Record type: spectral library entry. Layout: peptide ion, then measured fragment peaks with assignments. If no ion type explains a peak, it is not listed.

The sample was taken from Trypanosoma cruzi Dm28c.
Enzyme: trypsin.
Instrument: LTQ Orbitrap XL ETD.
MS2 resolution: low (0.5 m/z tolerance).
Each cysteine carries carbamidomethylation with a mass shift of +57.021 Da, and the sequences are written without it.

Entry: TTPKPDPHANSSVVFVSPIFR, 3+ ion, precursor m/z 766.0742
532.31 [0.04](y4)  622.33 [0.07](b6-H2O)
623.37 [0.02](b6-H2O isotope)  640.30 [0.36](b6)
641.30 [0.12](b6 isotope)  709.35 [0.07](a7)
716.44 [0.05](b14++)  718.40 [0.07](y6)
719.47 [0.04](y6 isotope)  790.07 [0.02](b15++)
829.12 [1.00](y15++)  839.59 [0.03](b16++)
865.43 [0.11](y7)  866.44 [0.06](y7 isotope)
964.52 [0.07](y8)  965.56 [0.05](y8 isotope)
1047.78 [0.06](y19++)
Chance of being right: 0.99